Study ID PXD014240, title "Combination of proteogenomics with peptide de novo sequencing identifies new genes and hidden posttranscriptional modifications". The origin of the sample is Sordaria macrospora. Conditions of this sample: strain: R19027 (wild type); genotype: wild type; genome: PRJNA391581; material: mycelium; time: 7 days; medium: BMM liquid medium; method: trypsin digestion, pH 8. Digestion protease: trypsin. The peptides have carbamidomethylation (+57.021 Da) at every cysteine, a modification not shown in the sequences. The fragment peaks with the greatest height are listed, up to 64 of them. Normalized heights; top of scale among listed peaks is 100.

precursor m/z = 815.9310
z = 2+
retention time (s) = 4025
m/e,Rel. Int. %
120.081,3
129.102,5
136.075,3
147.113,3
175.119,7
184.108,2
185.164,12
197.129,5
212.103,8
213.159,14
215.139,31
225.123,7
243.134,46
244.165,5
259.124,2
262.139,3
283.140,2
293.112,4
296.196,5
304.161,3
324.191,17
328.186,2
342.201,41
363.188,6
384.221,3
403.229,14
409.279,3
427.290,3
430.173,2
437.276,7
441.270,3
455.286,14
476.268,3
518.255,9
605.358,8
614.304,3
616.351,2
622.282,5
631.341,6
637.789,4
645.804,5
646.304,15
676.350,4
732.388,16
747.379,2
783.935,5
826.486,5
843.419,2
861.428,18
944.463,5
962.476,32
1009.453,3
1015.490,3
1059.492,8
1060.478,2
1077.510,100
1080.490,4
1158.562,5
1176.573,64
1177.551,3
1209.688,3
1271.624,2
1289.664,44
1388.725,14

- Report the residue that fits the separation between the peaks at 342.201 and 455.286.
  Observed difference: 113.085. Matching residue: leucine or isoleucine (L/I). Residue mass: 113.084.

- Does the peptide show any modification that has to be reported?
  No, nothing to report.

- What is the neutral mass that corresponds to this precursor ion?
  1629.847 Da, calculated as (m/z − 1.00728) × 2.

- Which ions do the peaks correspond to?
  y1 at 175.119, y2 at 304.161, y3 at 403.229, y4 at 518.255, y5 at 631.341, y6 at 732.388, y7 at 861.428, y8 at 962.476, y9 at 1077.510, y10 at 1176.573, y11 at 1289.664, y12 at 1388.725, b2 at 243.134, b3 at 342.201, b4 at 455.286, y7-H2O at 843.419, y8-H2O at 944.463, y9-H2O at 1059.492, y9-NH3 at 1060.478, y10-H2O at 1158.562, b2-H2O at 225.123, b3-H2O at 324.191, b4-H2O at 437.276, a2 at 215.139, a4 at 427.290, internal IV-CO at 185.164, internal IV at 213.159, internal LVD at 328.186

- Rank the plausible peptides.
  1) EIVLVDTETLDVER - very high

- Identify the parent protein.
  DNA-directed DNA polymerase (SMACR_02613, A0A8S9A5M1), residues 504 to 517.

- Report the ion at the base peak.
  It is y9 at m/z 1077.510: the last 9 residues (DTETLDVER), charge 1+.

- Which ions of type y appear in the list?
  y1, y2, y3, y4, y5, y6, y7, y8, y9, y10, y11 and y12.

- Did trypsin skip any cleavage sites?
  Zero.